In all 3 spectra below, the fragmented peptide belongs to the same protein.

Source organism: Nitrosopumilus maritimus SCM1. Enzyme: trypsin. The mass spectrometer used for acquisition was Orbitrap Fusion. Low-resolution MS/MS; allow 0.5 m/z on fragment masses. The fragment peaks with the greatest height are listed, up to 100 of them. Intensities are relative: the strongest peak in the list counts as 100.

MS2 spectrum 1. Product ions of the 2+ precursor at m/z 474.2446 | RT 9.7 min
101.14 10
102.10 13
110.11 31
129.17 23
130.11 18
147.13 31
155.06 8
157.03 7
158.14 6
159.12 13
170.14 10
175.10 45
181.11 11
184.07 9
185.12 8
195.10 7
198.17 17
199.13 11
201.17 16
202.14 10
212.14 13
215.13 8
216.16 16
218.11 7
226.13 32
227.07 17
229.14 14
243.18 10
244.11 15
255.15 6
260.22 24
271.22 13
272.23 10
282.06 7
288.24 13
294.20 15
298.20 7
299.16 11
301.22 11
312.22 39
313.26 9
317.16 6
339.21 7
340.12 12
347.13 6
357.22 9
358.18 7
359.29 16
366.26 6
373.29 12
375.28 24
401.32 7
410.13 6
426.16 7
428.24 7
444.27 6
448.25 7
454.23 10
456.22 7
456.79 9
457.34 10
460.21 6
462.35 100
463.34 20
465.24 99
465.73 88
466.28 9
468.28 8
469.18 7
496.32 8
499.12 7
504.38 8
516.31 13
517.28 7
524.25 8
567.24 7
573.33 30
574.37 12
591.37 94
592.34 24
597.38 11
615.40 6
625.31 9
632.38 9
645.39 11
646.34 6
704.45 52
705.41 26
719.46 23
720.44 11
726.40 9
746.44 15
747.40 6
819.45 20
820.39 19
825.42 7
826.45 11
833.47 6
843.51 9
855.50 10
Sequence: QDIESSIR, probability 0.99
Peak assignments:
462.35: y4
465.24: parent-H2O 2+
591.37: y5
704.45: y6
175.10: y1
226.13: b2-H2O
573.33: b5
705.41: y6 isotope
375.28: y3
592.34: y5 isotope
463.34: y4 isotope
819.45: y7
216.16: a2
244.11: b2
271.22: y2-NH3
288.24: y2
340.12: b3-NH3
101.14: a1
357.22: b3
468.28: b4-H2O
339.21: b3-H2O
444.27: y4-H2O

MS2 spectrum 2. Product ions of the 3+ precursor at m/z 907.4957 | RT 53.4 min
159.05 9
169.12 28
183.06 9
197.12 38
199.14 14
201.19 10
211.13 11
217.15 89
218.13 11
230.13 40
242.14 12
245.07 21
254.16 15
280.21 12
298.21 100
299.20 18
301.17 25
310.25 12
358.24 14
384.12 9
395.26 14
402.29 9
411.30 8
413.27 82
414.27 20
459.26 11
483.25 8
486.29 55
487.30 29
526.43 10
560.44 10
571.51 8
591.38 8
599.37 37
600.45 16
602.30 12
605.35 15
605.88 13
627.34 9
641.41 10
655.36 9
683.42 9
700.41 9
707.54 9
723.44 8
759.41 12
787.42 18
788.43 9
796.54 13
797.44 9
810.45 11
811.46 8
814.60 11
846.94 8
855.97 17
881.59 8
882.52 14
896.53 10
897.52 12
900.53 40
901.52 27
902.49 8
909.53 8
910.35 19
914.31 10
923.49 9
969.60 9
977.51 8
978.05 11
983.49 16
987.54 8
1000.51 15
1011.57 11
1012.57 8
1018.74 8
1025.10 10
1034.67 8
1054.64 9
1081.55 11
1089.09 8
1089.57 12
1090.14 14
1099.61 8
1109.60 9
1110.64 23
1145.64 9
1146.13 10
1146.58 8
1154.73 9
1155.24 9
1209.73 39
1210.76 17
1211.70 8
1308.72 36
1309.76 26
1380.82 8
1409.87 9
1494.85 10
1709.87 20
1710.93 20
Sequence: TQAWDGKLPLVVGEGGTPFIQIPVTP, probability 0.99
Peak assignments:
298.21: y3-H2O
217.15: y2
413.27: y4
230.13: b2
900.53: b8
1209.73: b11
1308.72: b12
901.52: b8 isotope
1309.76: b12 isotope
301.17: b3
1110.64: b10
414.27: y4 isotope
1710.93: b17 isotope
1709.87: b17
787.42: b7
605.35: b11 2+
199.14: y2-H2O
395.26: y4-H2O
882.52: b8-H2O
897.52: y8-NH3
602.30: b5
759.41: a7
459.26: a4
1011.57: y9
1025.10: b20-H2O 2+
896.53: y8-H2O
526.43: y5
1494.85: b14
683.42: b13 2+
788.43: b7 isotope
1154.73: b22 2+
1145.64: b22-H2O 2+
159.05: immonium W
977.51: b19 2+
1012.57: y9 isotope
1089.09: b21-H2O 2+

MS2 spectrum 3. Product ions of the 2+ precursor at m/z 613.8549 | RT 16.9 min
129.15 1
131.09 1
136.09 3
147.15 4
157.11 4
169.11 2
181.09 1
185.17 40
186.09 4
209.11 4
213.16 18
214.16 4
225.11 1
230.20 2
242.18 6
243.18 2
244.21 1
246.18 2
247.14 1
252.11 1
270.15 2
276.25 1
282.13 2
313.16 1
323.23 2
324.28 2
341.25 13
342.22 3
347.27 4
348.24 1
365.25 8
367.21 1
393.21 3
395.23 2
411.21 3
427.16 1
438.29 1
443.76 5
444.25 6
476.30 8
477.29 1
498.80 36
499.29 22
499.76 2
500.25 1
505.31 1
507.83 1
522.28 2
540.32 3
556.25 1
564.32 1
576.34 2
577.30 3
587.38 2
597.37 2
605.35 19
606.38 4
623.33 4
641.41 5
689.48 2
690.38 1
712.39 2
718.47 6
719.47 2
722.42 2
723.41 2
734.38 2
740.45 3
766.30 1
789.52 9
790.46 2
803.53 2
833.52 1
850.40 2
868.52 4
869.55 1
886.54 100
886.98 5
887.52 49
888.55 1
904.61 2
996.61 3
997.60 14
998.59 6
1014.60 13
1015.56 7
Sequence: VIQPAIEETVK, probability 0.99
Peak assignments:
886.54: y8
185.17: a2
498.80: y9-H2O 2+
605.35: y5
213.16: b2
997.60: y9-NH3
1014.60: y9
341.25: b3
789.52: y7
476.30: y4
1015.56: y9 isotope
998.59: y9-NH3 isotope
718.47: y6
443.76: y8 2+
606.38: y5 isotope
347.27: y3
147.15: y1
868.52: y8-H2O
996.61: y9-H2O
587.38: y5-H2O
790.46: y7 isotope
719.47: y6 isotope
477.29: y4 isotope

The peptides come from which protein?
Band 7 protein (Nmar_0825, A9A5L0).

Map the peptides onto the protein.
VIQPAIEETVK (129-139), QDIESSIR (159-166), TQAWDGKLPLVVGEGGTPFIQIPVTP (262-287).

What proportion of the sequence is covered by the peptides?
The peptides include 45 of the 287 residues of the protein (16%).